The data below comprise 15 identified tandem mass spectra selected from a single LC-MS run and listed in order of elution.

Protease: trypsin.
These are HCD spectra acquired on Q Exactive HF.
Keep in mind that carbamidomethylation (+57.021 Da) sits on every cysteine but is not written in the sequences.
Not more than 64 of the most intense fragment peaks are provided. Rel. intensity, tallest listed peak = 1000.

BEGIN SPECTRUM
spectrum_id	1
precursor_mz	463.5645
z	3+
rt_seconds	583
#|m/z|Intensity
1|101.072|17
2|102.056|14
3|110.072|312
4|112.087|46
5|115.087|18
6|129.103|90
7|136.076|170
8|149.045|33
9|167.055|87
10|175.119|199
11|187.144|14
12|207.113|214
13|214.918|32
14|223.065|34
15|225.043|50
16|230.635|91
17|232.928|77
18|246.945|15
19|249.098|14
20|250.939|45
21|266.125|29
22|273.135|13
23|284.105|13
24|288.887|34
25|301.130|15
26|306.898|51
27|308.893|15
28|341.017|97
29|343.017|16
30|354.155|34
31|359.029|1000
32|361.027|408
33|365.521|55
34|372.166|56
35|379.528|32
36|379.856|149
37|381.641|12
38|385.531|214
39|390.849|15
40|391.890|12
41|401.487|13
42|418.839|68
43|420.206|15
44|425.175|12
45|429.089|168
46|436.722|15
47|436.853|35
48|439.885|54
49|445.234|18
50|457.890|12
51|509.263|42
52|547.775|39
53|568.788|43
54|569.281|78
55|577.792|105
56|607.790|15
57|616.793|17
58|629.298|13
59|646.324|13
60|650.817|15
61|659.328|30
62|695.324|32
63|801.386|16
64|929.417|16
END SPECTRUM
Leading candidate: AYHQSRGEERR (99%)
What each peak is: y1 (175.119); y3++ (230.635); y5 (646.324); y7++ (445.234); y8++ (509.263); y9++ (577.792); y9+++ (385.531); y10++ (659.328); y10+++ (439.885); b3 (372.166); b8 (929.417); b10++ (607.790); y5-NH3 (629.298); y7-NH3++ (436.722); y9-H2O++ (568.788); y9-NH3++ (569.281); y10-NH3++ (650.817); b3-H2O (354.155); a2 (207.113); precursor-NH3+++ (457.890); Q immonium (101.072); E immonium (102.056); H immonium (110.072); R-NH3 immonium (112.087); Y immonium (136.076)

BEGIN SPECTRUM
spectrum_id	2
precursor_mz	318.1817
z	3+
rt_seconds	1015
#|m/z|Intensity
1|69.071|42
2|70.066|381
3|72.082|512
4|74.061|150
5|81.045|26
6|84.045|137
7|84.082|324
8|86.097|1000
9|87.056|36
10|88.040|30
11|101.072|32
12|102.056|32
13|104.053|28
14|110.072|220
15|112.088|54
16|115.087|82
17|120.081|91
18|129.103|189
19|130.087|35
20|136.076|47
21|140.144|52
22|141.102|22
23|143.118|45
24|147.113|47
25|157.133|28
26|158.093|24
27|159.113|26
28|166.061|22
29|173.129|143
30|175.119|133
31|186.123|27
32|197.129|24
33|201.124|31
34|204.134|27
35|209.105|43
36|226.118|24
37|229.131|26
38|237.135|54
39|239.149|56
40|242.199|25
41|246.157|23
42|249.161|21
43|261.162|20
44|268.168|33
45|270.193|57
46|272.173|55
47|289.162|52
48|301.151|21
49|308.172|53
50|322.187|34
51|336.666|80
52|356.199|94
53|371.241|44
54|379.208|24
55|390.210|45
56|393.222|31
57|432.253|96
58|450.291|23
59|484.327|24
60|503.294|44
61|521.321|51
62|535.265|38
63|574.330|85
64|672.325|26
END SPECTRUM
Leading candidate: AAVHALTGGR (99%)
What each peak is: y1 (175.119); y3 (289.162); y4 (390.210); y5 (503.294); y6 (574.330); y7++ (356.199); b4 (379.208); y1-NH3 (158.093); a2 (115.087); internal-HA (209.105); internal-VH (237.135); internal-AVH (308.172); internal-HAL (322.187); V immonium (72.082); T immonium (74.061); L/I immonium (86.097); H immonium (110.072); R-NH3 immonium (112.088)

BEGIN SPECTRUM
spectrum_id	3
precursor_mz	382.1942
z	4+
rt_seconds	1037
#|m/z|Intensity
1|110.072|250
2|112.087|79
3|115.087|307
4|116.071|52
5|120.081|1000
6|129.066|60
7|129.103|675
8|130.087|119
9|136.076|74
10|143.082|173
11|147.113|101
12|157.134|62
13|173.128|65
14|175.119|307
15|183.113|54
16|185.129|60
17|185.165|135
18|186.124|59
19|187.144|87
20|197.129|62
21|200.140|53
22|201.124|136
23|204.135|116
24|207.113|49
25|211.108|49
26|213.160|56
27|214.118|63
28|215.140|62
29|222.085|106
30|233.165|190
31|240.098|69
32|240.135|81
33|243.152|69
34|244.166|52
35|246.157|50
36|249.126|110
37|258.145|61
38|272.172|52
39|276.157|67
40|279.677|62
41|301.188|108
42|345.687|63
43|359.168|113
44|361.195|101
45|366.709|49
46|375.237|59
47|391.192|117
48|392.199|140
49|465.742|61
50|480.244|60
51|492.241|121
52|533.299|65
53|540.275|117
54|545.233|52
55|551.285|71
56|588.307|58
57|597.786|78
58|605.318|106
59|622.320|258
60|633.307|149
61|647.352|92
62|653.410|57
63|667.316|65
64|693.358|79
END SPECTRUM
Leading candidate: FLADSRDTKTSER (99%)
What each peak is: y1 (175.119); y3 (391.192); y4 (492.241); y6++ (361.195); y9++ (540.275); y10++ (597.786); y11++ (633.307); b2-H2O (243.152); b12-H2O++ (667.316); a2 (233.165); internal-DSR (359.168); R-NH3 immonium (112.087); F immonium (120.081)

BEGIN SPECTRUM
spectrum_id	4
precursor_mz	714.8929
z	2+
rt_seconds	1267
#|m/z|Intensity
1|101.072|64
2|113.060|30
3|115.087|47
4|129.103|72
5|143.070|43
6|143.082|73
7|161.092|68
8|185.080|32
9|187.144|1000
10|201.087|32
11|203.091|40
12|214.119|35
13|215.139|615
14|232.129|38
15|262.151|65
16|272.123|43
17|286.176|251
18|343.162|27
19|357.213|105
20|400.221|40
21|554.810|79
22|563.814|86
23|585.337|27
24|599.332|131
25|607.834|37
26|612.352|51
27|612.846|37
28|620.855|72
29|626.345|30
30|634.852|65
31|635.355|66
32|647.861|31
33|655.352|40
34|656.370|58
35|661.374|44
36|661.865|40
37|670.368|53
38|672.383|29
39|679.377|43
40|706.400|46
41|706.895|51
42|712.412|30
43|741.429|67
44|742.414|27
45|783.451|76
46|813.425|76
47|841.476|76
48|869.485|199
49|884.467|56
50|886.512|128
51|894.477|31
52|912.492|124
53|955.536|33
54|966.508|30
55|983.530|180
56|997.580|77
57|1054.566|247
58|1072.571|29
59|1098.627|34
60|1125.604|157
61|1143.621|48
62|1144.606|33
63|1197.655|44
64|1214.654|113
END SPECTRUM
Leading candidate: TLAAVREQKEAAAA (99%)
What each peak is: y2 (161.092); y3 (232.129); y10 (1072.571); y11 (1143.621); y12 (1214.654); y12++ (607.834); b2 (215.139); b3 (286.176); b4 (357.213); b7 (741.429); b8 (869.485); b9 (997.580); b10++ (563.814); b11 (1197.655); b11++ (599.332); b12++ (634.852); b13++ (670.368); y2-H2O (143.082); y3-H2O (214.119); y10-H2O (1054.566); y11-H2O (1125.604); b10-H2O++ (554.810); b12-NH3++ (626.345); b13-H2O++ (661.374); b13-NH3++ (661.865); a2 (187.144); internal-EA (201.087); internal-EAA (272.123); internal-EAAA (343.162); internal-KEAA (400.221); Q immonium (101.072); b12++ isotope (635.355)

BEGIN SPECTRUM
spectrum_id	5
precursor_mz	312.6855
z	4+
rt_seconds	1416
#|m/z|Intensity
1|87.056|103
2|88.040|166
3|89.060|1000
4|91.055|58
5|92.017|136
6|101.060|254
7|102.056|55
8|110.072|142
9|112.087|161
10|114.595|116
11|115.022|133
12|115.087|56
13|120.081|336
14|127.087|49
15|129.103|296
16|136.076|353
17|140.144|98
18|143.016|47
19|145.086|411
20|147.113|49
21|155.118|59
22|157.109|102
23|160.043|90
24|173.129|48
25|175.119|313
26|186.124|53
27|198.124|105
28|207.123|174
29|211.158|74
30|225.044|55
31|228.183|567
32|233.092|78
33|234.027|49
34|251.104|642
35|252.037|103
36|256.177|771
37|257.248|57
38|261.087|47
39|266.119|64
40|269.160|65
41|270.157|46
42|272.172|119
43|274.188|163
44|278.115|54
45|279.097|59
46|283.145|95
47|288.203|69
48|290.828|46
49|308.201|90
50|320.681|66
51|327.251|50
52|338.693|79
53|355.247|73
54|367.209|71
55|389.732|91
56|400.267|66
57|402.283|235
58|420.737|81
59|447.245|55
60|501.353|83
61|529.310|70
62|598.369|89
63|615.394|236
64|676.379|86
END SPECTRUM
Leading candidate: RVVDYNVKVR (99%)
What each peak is: y1 (175.119); y2 (274.188); y3 (402.283); y4 (501.353); y5 (615.394); y5++ (308.201); y6++ (389.732); y7++ (447.245); b2 (256.177); b3 (355.247); y1-H2O (157.109); y5-NH3 (598.369); a2 (228.183); a3 (327.251); N immonium (87.056); D immonium (88.040); R-NH3 immonium (112.087); Y immonium (136.076)

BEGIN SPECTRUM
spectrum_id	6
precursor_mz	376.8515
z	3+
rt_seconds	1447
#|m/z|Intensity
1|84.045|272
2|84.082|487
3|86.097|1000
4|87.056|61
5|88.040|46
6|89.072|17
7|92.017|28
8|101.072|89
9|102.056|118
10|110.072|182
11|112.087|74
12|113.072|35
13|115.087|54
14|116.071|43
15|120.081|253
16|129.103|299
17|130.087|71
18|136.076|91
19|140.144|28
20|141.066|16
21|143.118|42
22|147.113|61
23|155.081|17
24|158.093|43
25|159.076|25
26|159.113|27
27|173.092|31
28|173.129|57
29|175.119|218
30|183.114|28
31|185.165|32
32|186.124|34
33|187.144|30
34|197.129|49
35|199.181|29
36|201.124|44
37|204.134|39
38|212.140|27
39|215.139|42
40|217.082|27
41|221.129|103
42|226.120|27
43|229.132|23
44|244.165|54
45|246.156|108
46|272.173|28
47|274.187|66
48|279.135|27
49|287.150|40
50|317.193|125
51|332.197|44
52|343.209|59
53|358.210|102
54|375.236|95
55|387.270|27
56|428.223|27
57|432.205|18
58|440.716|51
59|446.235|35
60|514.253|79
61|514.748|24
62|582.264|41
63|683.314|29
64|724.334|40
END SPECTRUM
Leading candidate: TFRYDEAAR (99%)
What each peak is: y1 (175.119); y2 (246.156); y3 (317.193); y4 (446.235); y6 (724.334); y7++ (440.716); y8++ (514.253); b5 (683.314); y1-NH3 (158.093); y2-NH3 (229.132); y4-H2O (428.223); y7-NH3++ (432.205); a2 (221.129); internal-FRYD (582.264); E-H2O immonium (84.045); D immonium (88.040); E immonium (102.056); R-NH3 immonium (112.087); F immonium (120.081); Y immonium (136.076)

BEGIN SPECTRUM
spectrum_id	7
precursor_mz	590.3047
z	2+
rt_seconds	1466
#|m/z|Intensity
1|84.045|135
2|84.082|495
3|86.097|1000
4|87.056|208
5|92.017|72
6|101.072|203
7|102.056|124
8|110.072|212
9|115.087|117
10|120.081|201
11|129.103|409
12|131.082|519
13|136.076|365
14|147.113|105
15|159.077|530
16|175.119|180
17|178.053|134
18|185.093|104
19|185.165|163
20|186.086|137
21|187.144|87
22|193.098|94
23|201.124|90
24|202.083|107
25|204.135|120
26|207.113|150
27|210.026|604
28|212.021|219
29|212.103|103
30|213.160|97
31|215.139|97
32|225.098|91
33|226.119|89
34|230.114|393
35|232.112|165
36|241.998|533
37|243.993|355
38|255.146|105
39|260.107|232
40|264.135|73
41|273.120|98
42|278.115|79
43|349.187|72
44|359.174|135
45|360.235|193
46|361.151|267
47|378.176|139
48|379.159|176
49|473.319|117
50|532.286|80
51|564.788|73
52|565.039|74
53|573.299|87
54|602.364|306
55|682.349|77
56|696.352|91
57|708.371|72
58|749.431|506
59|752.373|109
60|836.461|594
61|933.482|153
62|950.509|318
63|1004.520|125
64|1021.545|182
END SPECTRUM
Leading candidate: SAANSFEIRGK (90%)
What each peak is: y1 (147.113); y2 (204.135); y3 (360.235); y4 (473.319); y5 (602.364); y6 (749.431); y7 (836.461); y8 (950.509); y9 (1021.545); b2 (159.077); b3 (230.114); y1-H2O (129.103); y8-NH3 (933.482); y9-NH3 (1004.520); b3-H2O (212.103); a2 (131.082); internal-AN (186.086); internal-NS (202.083); internal-ANS (273.120); E-H2O immonium (84.045); K-NH3 immonium (84.082); L/I immonium (86.097); N immonium (87.056); E immonium (102.056); F immonium (120.081)

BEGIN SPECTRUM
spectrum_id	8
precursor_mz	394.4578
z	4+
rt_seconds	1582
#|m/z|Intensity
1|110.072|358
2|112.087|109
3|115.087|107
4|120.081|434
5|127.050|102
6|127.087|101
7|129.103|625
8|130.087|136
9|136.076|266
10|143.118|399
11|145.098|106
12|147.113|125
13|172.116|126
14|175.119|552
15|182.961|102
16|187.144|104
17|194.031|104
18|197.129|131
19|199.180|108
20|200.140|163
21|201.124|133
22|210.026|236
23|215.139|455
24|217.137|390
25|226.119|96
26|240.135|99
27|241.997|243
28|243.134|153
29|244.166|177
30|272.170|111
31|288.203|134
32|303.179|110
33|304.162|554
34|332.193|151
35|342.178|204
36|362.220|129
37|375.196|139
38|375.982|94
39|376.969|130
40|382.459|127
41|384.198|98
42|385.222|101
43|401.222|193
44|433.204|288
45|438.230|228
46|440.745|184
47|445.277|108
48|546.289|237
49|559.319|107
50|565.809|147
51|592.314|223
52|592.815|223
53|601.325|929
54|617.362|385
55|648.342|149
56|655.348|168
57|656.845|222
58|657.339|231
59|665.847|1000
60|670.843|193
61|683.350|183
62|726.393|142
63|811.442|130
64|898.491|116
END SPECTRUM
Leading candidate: MLEAYRKHIEER (99%)
What each peak is: y1 (175.119); y2 (304.162); y3 (433.204); y4 (546.289); y5 (683.350); y5++ (342.178); y6 (811.442); y8++ (565.809); y9++ (601.325); y9+++ (401.222); y10++ (665.847); y9-NH3++ (592.815); y10-H2O++ (656.845); y10-NH3++ (657.339); b7-NH3++ (438.230); a2 (217.137); internal-LE-CO (215.139); internal-LE (243.134); H immonium (110.072); R-NH3 immonium (112.087); Y immonium (136.076)

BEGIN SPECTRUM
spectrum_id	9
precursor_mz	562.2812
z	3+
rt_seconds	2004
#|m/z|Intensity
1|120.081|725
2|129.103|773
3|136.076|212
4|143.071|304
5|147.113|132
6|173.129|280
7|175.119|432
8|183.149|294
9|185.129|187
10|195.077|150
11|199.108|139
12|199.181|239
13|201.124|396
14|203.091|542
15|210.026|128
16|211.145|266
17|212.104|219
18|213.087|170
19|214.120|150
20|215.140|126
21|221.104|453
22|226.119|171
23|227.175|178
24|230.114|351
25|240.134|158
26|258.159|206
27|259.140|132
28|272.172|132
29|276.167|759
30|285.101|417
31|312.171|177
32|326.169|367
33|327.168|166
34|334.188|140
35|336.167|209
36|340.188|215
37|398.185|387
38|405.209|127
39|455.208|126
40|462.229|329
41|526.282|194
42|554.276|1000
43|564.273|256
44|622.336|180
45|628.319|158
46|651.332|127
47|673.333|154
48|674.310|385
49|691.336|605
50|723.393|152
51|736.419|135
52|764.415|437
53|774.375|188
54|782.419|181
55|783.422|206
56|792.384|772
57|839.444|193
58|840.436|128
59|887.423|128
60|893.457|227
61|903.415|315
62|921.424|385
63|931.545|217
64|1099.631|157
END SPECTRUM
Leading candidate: M[Oxidation]HIGVPLETQTGETR (99%)
What each peak is: y1 (175.119); y2 (276.167); y3 (405.209); y4 (462.229); y6 (691.336); y7 (792.384); y8 (921.424); b2 (285.101); b3 (398.185); b4 (455.208); b5 (554.276); b6 (651.332); b6++ (326.169); b7 (764.415); b8 (893.457); y2-H2O (258.159); y2-NH3 (259.140); y6-H2O (673.333); y6-NH3 (674.310); y7-H2O (774.375); y8-H2O (903.415); b2-CH4SO (221.104); b3-CH4SO (334.188); a5 (526.282); a7 (736.419); internal-PL-CO (183.149); internal-PL (211.145); internal-TQ-H2O (212.104); internal-TQ (230.114); internal-PLE (340.188)

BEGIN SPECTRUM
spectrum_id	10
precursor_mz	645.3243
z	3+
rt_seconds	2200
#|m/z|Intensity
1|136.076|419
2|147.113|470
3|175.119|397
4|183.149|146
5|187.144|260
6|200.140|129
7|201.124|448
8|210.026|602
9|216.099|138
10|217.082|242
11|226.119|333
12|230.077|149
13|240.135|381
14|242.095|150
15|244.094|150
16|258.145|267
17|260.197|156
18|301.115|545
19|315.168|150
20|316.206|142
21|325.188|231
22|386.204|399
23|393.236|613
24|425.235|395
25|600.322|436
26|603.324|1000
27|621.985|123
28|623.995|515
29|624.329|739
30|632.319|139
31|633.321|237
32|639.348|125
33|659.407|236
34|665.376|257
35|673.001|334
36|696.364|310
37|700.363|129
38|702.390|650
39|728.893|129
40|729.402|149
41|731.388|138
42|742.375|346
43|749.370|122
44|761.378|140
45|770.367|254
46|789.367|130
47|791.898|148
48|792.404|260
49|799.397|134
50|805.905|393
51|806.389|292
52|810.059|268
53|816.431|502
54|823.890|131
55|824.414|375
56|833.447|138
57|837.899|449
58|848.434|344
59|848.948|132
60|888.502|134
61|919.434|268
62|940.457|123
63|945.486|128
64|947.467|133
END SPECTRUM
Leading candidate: AGGDIEKAIDDM[Oxidation]RASGAIK (90%)
What each peak is: y1 (147.113); y2 (260.197); y8++ (425.235); y12++ (632.319); y13++ (696.364); b4 (301.115); b8 (742.375); b17++ (837.899); y8-CH4SO++ (393.236); y9-NH3 (947.467); y12-CH4SO++ (600.322); precursor-CH4SO+++ (623.995); precursor-CH4SO+++ isotope (624.329)

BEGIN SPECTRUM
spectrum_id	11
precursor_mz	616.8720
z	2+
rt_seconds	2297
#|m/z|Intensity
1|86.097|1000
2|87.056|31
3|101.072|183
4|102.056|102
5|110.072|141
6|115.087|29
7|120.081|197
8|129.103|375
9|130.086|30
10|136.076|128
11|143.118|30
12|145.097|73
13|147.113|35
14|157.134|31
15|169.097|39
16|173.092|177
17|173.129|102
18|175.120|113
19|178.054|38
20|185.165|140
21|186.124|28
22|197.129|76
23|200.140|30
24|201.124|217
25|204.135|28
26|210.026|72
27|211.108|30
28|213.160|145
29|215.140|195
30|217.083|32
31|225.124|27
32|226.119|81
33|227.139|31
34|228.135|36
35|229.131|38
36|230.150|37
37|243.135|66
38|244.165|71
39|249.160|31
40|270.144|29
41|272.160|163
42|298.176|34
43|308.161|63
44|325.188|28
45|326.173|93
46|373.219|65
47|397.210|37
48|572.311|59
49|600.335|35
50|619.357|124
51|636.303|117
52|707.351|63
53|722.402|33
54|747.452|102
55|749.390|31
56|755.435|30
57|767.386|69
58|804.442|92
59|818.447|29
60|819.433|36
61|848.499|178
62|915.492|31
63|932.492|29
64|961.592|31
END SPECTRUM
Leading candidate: TAVITKVFPTR (99%)
What each peak is: y1 (175.120); y3 (373.219); y5 (619.357); y6 (747.452); y7 (848.499); y8 (961.592); b2 (173.092); b3 (272.160); a2 (145.097); a3 (244.165); L/I immonium (86.097); F immonium (120.081)

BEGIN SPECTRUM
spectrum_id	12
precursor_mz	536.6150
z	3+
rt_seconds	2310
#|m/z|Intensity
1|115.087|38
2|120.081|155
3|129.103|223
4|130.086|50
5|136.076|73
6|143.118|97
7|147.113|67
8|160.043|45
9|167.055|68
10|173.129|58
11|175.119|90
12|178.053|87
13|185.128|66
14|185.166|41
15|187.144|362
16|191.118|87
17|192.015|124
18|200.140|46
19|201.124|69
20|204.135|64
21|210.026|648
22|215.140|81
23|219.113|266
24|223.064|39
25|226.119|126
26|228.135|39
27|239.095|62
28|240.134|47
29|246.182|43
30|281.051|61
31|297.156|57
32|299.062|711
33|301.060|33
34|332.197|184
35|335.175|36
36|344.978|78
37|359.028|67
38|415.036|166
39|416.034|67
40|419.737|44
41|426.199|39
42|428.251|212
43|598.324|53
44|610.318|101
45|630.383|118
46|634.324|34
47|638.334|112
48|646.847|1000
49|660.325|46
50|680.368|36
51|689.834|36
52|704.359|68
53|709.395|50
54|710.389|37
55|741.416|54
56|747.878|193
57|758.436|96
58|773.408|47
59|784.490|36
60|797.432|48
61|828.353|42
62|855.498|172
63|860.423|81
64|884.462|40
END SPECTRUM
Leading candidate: LSDPNQRGALFYAR (90%)
What each peak is: y1 (175.119); y7 (797.432); y10++ (598.324); y11++ (646.847); y12++ (704.359); y13++ (747.878); b2 (201.124); y11-NH3++ (638.334); a2 (173.129); internal-ALF (332.197); F immonium (120.081); Y immonium (136.076)

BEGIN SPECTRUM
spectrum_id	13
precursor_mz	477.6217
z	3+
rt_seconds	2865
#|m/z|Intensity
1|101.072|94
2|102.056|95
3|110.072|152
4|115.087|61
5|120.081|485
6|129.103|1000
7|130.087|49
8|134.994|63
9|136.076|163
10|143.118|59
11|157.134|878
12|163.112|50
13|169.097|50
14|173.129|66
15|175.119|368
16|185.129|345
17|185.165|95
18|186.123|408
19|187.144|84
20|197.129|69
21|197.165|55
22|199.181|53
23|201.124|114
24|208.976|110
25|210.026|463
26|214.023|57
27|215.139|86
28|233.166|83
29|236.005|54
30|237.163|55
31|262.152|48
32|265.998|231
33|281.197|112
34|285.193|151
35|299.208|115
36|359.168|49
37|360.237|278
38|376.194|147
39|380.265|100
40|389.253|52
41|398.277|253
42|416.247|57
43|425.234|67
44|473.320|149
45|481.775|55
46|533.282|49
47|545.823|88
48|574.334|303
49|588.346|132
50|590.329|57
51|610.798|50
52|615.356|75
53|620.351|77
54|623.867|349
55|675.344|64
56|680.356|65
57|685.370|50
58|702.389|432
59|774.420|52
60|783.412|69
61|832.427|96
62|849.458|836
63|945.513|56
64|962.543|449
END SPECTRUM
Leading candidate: AIVGKLFNDLGKR (99%)
What each peak is: y1 (175.119); y3 (360.237); y4 (473.320); y4++ (237.163); y5 (588.346); y6 (702.389); y7 (849.458); y7++ (425.234); y8 (962.543); y8++ (481.775); y9++ (545.823); y10++ (574.334); y11++ (623.867); y11+++ (416.247); b2 (185.129); y6-NH3 (685.370); y7-NH3 (832.427); y8-NH3 (945.513); y11-NH3++ (615.356); a2 (157.134); internal-GK (186.123); internal-VGK (285.193); internal-GKL (299.208); internal-KLF (389.253); internal-IVGK (398.277); F immonium (120.081)

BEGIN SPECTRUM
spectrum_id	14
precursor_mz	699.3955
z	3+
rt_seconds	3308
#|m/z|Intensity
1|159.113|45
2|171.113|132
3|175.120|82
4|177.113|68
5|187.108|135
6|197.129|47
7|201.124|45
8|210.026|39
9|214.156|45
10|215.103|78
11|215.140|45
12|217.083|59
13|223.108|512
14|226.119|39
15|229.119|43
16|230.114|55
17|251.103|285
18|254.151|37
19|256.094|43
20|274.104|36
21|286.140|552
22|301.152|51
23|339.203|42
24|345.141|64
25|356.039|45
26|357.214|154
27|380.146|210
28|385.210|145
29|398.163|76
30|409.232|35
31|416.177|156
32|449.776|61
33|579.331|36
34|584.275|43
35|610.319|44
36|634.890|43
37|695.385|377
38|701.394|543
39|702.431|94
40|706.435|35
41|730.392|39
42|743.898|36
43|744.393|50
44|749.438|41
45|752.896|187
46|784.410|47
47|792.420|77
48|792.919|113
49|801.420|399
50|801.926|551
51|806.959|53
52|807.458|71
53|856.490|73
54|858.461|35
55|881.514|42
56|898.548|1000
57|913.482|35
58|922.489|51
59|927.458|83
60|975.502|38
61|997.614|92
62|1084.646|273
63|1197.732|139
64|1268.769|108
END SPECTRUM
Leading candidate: GLDVVDTGAAISVPVGKATLGR (99%)
What each peak is: y1 (175.120); y7 (702.431); y9 (898.548); y9++ (449.776); y10 (997.614); y11 (1084.646); y12 (1197.732); y13 (1268.769); y13++ (634.890); y16++ (749.438); y17++ (806.959); y18++ (856.490); b2 (171.113); b3 (286.140); b4 (385.210); y9-NH3 (881.514); a4 (357.214); internal-TGA (230.114); internal-PVG (254.151); internal-DTG-H2O (256.094); internal-DTG (274.104); internal-TGAA (301.152); internal-DTGA (345.141); y17++ isotope (807.458)

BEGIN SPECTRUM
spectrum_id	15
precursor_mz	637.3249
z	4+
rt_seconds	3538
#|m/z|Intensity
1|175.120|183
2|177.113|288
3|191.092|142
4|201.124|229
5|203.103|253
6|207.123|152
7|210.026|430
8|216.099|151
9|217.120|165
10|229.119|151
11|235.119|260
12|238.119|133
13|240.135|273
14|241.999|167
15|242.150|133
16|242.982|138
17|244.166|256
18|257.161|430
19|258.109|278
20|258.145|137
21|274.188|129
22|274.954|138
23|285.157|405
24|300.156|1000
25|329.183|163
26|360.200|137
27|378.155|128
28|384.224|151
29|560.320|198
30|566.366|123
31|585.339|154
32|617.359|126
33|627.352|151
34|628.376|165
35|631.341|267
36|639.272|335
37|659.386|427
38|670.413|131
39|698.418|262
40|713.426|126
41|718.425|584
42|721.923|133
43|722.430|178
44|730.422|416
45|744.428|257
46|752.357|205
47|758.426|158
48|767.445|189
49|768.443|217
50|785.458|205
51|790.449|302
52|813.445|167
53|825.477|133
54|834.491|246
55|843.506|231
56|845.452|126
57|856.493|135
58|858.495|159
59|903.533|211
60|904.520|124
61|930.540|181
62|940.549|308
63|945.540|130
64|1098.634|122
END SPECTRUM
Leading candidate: HGTDEVITTFEM[Oxidation]KTPVLLDEVR (90%)
What each peak is: y1 (175.120); y2 (274.188); y5 (631.341); y6 (744.428); y7 (843.506); y8 (940.549); b6 (639.272); b7 (752.357); y2-NH3 (257.161); y7-H2O (825.477)